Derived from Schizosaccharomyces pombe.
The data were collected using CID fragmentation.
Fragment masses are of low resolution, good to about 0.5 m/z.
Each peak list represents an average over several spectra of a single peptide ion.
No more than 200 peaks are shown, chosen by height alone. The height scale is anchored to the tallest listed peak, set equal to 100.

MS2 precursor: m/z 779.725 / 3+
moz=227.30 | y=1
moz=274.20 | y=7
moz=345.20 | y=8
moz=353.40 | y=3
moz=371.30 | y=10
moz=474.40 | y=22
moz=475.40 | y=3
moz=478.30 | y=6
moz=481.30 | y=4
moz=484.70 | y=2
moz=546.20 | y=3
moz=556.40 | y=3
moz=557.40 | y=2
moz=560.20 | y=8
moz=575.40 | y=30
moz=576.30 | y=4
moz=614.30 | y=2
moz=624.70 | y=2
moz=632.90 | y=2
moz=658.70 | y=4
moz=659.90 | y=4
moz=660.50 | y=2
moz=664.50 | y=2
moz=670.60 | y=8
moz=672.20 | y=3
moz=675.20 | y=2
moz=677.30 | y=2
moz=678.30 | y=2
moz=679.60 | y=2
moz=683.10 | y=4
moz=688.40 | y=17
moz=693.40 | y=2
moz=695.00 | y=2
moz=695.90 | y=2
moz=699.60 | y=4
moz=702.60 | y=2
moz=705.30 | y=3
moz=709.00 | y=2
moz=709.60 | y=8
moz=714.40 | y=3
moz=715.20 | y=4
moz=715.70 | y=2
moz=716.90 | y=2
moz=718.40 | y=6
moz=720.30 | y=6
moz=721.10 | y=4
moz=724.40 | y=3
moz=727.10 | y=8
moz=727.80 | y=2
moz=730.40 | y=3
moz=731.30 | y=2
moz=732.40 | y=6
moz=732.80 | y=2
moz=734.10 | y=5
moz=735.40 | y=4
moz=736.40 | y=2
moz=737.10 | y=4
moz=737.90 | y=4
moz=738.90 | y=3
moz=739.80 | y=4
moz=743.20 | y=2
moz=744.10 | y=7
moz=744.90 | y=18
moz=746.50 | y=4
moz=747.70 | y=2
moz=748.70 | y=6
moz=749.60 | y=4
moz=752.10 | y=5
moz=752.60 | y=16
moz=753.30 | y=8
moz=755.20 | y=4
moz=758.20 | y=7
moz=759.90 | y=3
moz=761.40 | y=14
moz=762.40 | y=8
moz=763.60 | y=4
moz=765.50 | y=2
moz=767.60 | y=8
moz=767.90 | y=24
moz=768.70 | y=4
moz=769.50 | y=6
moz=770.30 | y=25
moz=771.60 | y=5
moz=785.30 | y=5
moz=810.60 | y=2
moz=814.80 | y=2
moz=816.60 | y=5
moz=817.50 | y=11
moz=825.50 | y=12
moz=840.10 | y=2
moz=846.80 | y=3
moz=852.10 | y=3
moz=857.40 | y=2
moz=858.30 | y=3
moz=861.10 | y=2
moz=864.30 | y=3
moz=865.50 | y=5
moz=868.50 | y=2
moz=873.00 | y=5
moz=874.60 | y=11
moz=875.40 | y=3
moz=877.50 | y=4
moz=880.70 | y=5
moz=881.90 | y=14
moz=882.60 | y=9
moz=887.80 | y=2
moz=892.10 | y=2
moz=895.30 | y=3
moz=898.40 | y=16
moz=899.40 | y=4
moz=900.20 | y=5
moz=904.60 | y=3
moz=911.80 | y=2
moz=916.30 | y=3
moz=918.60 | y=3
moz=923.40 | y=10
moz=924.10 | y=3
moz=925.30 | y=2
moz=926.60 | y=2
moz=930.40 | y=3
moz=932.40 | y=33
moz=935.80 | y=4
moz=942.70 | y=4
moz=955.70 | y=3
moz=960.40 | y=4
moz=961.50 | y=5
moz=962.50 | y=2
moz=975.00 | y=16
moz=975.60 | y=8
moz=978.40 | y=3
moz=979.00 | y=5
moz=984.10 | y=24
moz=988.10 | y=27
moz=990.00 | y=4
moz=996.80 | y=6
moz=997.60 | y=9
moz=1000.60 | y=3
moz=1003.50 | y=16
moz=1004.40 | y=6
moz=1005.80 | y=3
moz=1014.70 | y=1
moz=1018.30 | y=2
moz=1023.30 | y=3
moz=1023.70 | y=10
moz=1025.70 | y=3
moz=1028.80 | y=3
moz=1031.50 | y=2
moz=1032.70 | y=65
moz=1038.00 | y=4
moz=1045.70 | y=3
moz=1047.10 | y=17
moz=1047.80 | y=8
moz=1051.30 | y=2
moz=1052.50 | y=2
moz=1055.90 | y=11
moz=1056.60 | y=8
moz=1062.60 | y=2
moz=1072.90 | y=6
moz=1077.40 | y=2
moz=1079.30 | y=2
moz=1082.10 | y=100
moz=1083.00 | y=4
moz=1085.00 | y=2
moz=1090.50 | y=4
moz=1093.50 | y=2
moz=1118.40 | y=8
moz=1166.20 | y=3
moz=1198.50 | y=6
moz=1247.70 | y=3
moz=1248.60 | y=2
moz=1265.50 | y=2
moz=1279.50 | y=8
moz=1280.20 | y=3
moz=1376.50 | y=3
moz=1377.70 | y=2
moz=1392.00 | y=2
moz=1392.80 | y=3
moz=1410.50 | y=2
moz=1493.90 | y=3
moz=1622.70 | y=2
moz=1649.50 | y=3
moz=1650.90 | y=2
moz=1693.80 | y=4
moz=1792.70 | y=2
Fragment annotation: 274.20 y2 +VR, 345.20 y3 +A, 474.40 y4 +E, 575.40 y5 +T, 688.40 y6 +L, 817.50 y7 +E, 874.60 y8 +G, 961.50 y9 +S, 1090.50 y10 +E, 984.10 y18++, 1055.90 y20++ +GS, 371.30 b4, 898.40 b9, 955.70 b10 +G, 560.20 b11++ +Y, 1247.70 b12 +E, 825.50 b16++, 881.90 b17++ +L, 932.40 b18++ +T, 1032.70 b20++ +EA, 1082.10 b21++ +V, 767.90 y14-H2O++, 975.00 y18-H2O++, 1047.10 y20-H2O++, 923.40 b18-H2O++, 988.10 b19-H2O++, 1023.70 b20-H2O++, 475.40 y4 isotope, 576.30 y5 isotope, 875.40 y8 isotope, 899.40 b9 isotope, 962.50 y9 isotope, 1248.60 b12 isotope
Shortlist:
#1 LIGSPPGYIGYEESGELTEAVR - 99%
Chemical formula: C104H161N25O36
Calculated monoisotopic mass: 2336.1536 Da
Explained intensity: 46%
Bonds covered: 15 of 21